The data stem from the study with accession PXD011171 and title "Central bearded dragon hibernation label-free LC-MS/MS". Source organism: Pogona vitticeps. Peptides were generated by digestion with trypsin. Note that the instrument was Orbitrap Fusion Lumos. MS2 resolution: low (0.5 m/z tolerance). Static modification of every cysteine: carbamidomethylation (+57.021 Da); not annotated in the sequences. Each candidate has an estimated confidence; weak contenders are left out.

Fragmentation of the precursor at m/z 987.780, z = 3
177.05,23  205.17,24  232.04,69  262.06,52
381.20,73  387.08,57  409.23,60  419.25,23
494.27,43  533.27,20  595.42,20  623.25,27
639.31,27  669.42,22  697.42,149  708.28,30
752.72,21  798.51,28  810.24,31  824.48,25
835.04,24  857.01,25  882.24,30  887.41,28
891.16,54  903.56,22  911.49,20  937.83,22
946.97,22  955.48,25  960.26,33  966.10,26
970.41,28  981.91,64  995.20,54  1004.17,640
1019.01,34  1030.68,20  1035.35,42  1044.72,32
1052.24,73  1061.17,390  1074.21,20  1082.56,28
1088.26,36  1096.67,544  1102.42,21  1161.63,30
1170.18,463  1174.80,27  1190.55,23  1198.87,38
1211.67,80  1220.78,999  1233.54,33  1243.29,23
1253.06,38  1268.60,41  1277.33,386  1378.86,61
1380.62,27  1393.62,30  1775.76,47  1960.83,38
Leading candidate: GFGFITFANPENASDAMRAMNGESVDGR
Confidence in the match: high
Molecular formula: C125H189N37O43S2
Matched intensity: 71%
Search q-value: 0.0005
Protein match: RNA-binding protein 3 (LOC110081131, A0A6J0TXJ0)
Position in protein: 48-75
Taxon: Pogona vitticeps
Residues whose order the peaks leave open: G1-G3, P10-A13, S14-D15, A16-R18, A19-E23, S24-D26, G27-R28
Peaks accounted for:
a2: 177.05
y2: 232.04
b3: 262.06
b4: 409.23
y5: 533.27
b6: 623.25
y13^2: 697.42
y15^2: 798.51
y19^2: 1004.17
y10: 1035.35
y20^2: 1061.17
y21^2: 1096.67
y22^2: 1170.18
y23^2: 1220.78
y24^2: 1277.33
y13: 1393.62